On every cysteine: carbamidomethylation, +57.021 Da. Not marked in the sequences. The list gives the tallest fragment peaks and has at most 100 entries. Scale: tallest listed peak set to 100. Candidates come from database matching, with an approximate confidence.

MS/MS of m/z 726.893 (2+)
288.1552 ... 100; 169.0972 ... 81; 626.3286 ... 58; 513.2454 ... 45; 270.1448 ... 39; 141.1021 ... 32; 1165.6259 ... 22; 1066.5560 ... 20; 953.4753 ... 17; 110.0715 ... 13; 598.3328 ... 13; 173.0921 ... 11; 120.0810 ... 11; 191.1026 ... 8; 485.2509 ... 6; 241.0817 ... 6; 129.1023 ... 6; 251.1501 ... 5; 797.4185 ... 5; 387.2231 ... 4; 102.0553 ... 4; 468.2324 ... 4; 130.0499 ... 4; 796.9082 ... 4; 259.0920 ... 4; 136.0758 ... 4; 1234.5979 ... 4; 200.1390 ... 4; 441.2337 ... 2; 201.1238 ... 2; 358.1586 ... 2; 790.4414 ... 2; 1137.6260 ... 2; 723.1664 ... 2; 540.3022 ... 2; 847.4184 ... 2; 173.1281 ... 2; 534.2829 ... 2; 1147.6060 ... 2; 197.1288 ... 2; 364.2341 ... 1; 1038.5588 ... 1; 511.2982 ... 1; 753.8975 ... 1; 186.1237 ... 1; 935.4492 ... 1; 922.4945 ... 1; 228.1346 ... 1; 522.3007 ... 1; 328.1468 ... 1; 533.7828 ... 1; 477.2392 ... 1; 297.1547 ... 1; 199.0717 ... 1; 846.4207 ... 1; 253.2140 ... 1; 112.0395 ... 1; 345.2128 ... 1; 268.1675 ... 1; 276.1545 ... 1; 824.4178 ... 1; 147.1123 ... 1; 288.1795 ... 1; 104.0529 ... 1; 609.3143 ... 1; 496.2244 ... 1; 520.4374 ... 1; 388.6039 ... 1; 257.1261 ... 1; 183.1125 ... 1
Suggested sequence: DFLHLPTEIVPAT (confidence 99%)
Modified residues: none
Chemical formula: C68H105N15O20
Theoretical neutral mass: 1451.7660 Da
Share of listed intensity explained: 86%
Backbone bonds with an ion: 6 of 12
Protein match: Plectin/eS10 N-terminal domain-containing protein (NEMVEDRAFT_v1g239161, A7RLM9)
Precursor neutral mass: 1451.771 Da
Order not shown by the fragments: D1-H4, P6-E8, A12-T13
Assignments:
288.1552,y3
169.0972,int. PA
626.3286,b5
513.2454,b4
270.1448,y3-H2O
141.1021,int. PA-CO
1165.6259,b10
1066.5560,b9
953.4753,b8
110.0715,immonium H
598.3328,a5
173.0921,y2-H2O
120.0810,immonium F
191.1026,y2
485.2509,a4
251.1501,int. LH
387.2231,y4
102.0553,y1-H2O
468.2324,b8-H2O^2
441.2337,int. LPTE
1137.6260,a10
540.3022,int. PTEIV
534.2829,b9^2 13C
1147.6060,b10-H2O
197.1288,int. VP
364.2341,int. LHL
1038.5588,a9
533.7828,b9^2
477.2392,b8^2
268.1675,int. VPA

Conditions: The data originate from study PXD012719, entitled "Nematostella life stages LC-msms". Source organism: Nematostella vectensis. Digestion protease: trypsin. Mass spectrometer: Q Exactive. Fragmentation method: HCD.